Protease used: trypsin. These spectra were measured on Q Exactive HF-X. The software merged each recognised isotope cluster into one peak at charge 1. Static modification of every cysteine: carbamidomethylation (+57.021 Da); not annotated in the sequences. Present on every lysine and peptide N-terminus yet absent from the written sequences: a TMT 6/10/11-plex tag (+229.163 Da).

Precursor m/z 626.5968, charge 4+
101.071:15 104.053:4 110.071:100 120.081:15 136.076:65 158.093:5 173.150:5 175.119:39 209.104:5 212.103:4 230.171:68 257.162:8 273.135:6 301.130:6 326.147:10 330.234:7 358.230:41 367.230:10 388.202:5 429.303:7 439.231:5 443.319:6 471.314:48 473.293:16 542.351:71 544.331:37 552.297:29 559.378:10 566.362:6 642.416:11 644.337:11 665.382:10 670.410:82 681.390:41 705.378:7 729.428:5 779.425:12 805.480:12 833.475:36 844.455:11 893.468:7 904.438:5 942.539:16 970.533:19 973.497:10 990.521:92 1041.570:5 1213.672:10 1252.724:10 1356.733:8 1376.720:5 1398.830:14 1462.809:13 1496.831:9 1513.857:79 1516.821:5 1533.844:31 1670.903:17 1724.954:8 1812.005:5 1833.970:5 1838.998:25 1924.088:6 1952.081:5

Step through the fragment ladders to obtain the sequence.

Taking the precursor at m/z 626.5968 with its charge of 4+, we get a neutral mass of 2502.358 Da.

y ladder from the C-terminus, baseline water + proton = 19.018:
y1 175.119: +156.101 = R
y 552.297: +377.178 = residues left unassigned
y 665.382: +113.085 = L/I
y 779.425: +114.043 = N
y 893.468: +114.043 = N
y 990.521: +97.053 = P
y 1462.809: +472.288 = a gap that fits D + K(+229.16) (order open)
y 1533.844: +71.035 = A
y 1670.903: +137.059 = H
y 1833.970: +163.067 = Y
Subtract the last y ion from the whole peptide (MH+): 669.40 = residues left unassigned

b ladder from the N-terminus, baseline proton = 1.007:
b1 358.230: +357.223 = Q with the terminal +229.16
b2 471.314: +113.084 = L/I
b3 542.351: +71.037 = A
b4 670.410: +128.059 = Q
b5 833.475: +163.065 = Y
b6 970.533: +137.058 = H
b7 1041.570: +71.037 = A
b8 1398.830: +357.260 = K(+229.16)
b9 1513.857: +115.027 = D
b11 1724.954: +211.097 = a gap that fits N + P (order open)
b12 1838.998: +114.044 = N
b13 1952.081: +113.083 = L/I

The steps fix QLAQYHAKDPNNL<377.178>R, where a mass stands for residues that they leave open. Each L may be isoleucine.

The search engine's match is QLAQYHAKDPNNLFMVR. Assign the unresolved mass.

FMV weighs 377.177, for the gap of 377.178.
The peptide's calculated mass is 2502.357 Da.

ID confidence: 0.99
Fragment annotation:
Q immonium: 101.07
M immonium: 104.05
H immonium: 110.07
F immonium: 120.08
Y immonium: 136.08
y1-NH3+: 158.09
y1+: 175.12
int. HA: 209.10
int. PN: 212.10
intact tag: 230.17
y2-NH3+: 257.16
int. YH-CO: 273.14
int. YH: 301.13
int. PNN: 326.15
a1+: 330.23
b1+: 358.23
y3-NH3+: 388.20
int. AK: 429.30
int. PNNL: 439.23
a2+: 443.32
b2+: 471.31
int. KD: 473.29
b3+: 542.35
int. AKD: 544.33
y4+: 552.30
int. HAK: 566.36
a4+: 642.42
y5+: 665.38
b4+: 670.41
int. HAKD: 681.39
int. YHAK: 729.43
y6+: 779.43
a5+: 805.48
b5+: 833.48
y7+: 893.47
a6+: 942.54
b6+: 970.53
y8-NH3+: 973.50
y8+: 990.52
b7+: 1041.57
b8+: 1398.83
y10+: 1462.81
b9-NH3+: 1496.83
b9+: 1513.86
y11-NH3+: 1516.82
y11+: 1533.84
y12+: 1670.90
b11+: 1724.95
y13+: 1833.97
b12+: 1839.00
a13+: 1924.09
b13+: 1952.08